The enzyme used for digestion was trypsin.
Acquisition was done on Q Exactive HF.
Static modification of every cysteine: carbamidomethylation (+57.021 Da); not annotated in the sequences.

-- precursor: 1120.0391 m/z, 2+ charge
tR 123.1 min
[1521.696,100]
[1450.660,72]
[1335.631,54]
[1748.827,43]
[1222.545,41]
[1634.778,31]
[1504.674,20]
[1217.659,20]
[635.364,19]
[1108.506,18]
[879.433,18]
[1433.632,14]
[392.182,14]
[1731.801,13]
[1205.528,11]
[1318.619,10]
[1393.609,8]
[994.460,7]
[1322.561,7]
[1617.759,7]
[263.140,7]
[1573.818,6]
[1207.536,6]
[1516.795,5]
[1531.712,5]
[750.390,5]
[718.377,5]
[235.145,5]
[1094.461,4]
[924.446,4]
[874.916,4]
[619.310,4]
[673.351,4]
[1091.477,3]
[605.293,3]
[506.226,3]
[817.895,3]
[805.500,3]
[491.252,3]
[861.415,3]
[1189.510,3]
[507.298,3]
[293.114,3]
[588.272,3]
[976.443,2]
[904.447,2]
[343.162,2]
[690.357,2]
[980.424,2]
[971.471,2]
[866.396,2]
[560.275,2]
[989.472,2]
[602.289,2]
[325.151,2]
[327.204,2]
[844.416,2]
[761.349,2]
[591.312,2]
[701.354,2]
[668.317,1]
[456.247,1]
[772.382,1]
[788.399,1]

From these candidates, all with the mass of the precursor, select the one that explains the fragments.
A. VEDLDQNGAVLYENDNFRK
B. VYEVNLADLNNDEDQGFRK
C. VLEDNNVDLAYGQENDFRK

Candidate B, VYEVNLADLNNDEDQGFRK. A count of matched b and y ions gives 0 for A, 22 for B and 0 for C.

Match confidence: confident, 99%
Peak assignments: 635.364 y5, 750.390 y6, 879.433 y7, 994.460 y8, 1108.506 y9, 1222.545 y10, 1335.631 y11, 668.317 y11^2, 1450.660 y12, 1521.696 y13, 761.349 y13^2, 1634.778 y14, 817.895 y14^2, 1748.827 y15, 874.916 y15^2, 924.446 y16^2, 263.140 b2, 392.182 b3, 491.252 b4, 605.293 b5, 718.377 b6, 904.447 b8, 861.415 y7-H2O, 976.443 y8-H2O, 1091.477 y9-NH3, 1205.528 y10-NH3, 1433.632 y12-NH3, 1504.674 y13-NH3, 1617.759 y14-NH3, 1731.801 y15-NH3, 866.396 y15-NH3^2, 588.272 b5-NH3, 701.354 b6-NH3, 772.382 b7-NH3, 235.145 a2, 293.114 internal YE, 325.151 internal EVN-H2O, 327.204 internal VNL, 343.162 internal EVN, 456.247 internal EVNL, 506.226 internal YEVN